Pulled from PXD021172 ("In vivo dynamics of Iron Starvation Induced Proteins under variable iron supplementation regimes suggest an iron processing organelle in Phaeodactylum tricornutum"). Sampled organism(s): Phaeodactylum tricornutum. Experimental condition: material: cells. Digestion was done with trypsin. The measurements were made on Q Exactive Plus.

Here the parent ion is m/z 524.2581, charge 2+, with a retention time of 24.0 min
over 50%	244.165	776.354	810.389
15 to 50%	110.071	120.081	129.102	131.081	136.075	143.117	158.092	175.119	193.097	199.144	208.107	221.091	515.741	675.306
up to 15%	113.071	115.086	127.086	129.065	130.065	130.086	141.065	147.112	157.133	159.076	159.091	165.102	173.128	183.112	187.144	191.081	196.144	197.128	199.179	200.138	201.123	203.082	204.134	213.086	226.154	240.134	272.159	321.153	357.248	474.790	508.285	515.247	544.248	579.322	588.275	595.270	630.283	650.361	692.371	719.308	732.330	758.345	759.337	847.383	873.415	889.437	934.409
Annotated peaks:
a(1)+: 131.08
imm. Y: 136.08
y(1)-NH3+: 158.09
b(1)+: 159.08
y(1)+: 175.12
a(2)+: 244.17
b(2)+: 272.16
y(2)-NH3+: 321.15
prec-H2O++: 515.25
prec-NH3++: 515.74
y(4)+: 588.28
y(5)+: 675.31
y(6)-H2O+: 758.35
y(6)+: 776.35
y(7)+: 889.44
Plausible peptides:
- (cam)-TITSSYYR: 0.80
- anything else: 0.20